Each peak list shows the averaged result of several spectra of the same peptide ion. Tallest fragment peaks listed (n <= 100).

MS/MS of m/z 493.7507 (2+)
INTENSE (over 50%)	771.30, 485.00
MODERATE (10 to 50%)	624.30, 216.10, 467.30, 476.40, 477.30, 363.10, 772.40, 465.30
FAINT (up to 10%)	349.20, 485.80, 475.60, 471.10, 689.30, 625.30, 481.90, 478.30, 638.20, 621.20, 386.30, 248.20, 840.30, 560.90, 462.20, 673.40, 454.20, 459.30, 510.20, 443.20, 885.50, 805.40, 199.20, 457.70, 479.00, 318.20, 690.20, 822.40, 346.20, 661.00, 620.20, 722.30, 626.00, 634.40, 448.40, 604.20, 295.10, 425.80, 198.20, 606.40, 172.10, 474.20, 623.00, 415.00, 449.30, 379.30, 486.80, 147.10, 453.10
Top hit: TNFFQTTK (high)
PTMs: none
Formula: C45H67N11O14
Theoretical neutral mass: 985.4869 Da
Backbone bonds with an ion: 5 of 7
Order taken from the database: T1-N2, F4-Q5
Labelled peaks: 248.20 -> y2, 349.20 -> y3, 624.30 -> y5, 771.30 -> y6, 386.30 -> y6++, 216.10 -> b2, 363.10 -> b3, 638.20 -> b5, 840.30 -> b7, 459.30 -> y4-H2O, 621.20 -> b5-NH3, 485.00 -> p-H2O++, 625.30 -> y5 isotope, 772.40 -> y6 isotope

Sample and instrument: This sample is of Schizosaccharomyces pombe origin. For these spectra the fragmentation method was CID. MS2 resolution: low (0.5 m/z tolerance).